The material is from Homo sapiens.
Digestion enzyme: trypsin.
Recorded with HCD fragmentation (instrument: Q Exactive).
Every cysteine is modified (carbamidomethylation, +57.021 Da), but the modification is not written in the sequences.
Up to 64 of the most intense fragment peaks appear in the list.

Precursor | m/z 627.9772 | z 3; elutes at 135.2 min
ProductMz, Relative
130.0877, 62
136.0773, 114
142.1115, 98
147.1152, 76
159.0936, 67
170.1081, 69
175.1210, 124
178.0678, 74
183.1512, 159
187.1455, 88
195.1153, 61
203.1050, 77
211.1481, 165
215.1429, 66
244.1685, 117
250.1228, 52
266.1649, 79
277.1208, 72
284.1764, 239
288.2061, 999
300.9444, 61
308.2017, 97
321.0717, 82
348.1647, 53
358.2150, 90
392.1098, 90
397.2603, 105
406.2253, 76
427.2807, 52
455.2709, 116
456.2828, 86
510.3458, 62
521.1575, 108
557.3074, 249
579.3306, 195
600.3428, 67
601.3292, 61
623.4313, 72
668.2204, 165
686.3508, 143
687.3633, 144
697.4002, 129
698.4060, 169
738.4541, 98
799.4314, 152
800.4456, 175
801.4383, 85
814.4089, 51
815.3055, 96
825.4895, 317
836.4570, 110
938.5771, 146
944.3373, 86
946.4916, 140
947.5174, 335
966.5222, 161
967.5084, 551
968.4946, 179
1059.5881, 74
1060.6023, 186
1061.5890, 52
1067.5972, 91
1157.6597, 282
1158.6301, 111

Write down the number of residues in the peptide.
Residue count: 15.

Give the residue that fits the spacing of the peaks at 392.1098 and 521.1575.
gap=129.0477; residue=glutamate (E); residue mass=129.0426

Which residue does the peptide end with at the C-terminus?
Lysine (K).

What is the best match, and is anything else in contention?
CCAEFFELSDLLLHK (99%)

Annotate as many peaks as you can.
- y1-17, 130.0877
- y1, 147.1152
- y2-18, 266.1649
- y2, 284.1764
- b2, 321.0717
- b3, 392.1098
- y3, 397.2603
- y4, 510.3458
- b4, 521.1575
- y5, 623.4313
- b5, 668.2204
- y6, 738.4541
- y7, 825.4895
- y8, 938.5771
- b7, 944.3373

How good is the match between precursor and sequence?
Compared with the calculated m/z (627.9673), the error amounts to +15.8 ppm.